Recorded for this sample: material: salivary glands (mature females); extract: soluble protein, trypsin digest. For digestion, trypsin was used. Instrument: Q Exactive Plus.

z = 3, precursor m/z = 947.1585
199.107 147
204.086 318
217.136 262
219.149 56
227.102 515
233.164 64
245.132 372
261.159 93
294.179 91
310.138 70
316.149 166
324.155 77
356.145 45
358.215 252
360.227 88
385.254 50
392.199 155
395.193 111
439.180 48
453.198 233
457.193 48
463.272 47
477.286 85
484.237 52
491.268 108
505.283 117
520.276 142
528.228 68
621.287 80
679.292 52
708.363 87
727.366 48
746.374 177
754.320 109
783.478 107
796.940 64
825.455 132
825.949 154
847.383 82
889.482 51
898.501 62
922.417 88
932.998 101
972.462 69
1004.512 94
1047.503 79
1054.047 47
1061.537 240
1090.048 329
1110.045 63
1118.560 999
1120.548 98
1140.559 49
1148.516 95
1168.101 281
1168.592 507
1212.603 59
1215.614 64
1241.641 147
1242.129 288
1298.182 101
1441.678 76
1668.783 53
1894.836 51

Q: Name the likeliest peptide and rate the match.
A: IMLFVGGPC[Carbamidomethyl]SQGPGLVVNDDLREPIR (99%)

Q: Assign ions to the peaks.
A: y3 = 385.254, y6 = 783.478, y7 = 898.501, y14²⁺ = 796.940, y15²⁺ = 825.455, y16²⁺ = 889.482, y17²⁺ = 932.998, y19²⁺ = 1061.537, y20²⁺ = 1090.048, y21²⁺ = 1118.560, y22²⁺ = 1168.101, y23²⁺ = 1241.641, y24²⁺ = 1298.182, b2 = 245.132, b3 = 358.215, b4 = 505.283, y18-NH3²⁺ = 1004.512, y21-NH3²⁺ = 1110.045, a2 = 217.136, a4 = 477.286, int(EP-CO) = 199.107, int(EP) = 227.102, int(LF-CO) = 233.164, int(LF) = 261.159, int(LFV) = 360.227, int(MLF) = 392.199, int(MLFV) = 491.268, y22²⁺ isotope = 1168.592

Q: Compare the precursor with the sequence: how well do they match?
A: From the calculated m/z, 947.1580, an error of +0.6 ppm follows.

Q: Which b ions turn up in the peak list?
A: b2, b3 and b4.

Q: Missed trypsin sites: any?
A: Cleavage did not occur after R22; the total is 1.